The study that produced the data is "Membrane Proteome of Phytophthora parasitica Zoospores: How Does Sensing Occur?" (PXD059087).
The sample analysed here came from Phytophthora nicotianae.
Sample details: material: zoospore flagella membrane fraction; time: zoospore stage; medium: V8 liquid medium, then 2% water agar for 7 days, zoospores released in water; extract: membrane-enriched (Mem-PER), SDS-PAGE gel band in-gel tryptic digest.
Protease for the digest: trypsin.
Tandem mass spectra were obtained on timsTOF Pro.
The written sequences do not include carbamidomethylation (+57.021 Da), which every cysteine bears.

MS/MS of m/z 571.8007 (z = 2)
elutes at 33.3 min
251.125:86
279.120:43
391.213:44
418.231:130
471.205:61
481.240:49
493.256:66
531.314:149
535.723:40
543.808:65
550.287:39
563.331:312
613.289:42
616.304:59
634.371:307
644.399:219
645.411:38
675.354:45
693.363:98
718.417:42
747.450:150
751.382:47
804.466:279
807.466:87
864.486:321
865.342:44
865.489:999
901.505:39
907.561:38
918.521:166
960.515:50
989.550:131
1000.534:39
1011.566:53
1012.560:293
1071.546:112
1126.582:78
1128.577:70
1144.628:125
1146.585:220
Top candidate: MFGYLLGVDK (prob. 99%)
Mods: none | Elemental formula: C54H83N11O14S | Precursor error: +2.3 ppm | Cleavages seen: 6 of 9 | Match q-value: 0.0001
Ion assignments:
  251.13 a2+
  279.12 b2+
  418.23 y4+
  531.31 y5+
  644.40 y6+
  807.47 y7+
  864.49 y8+
  1011.57 y9+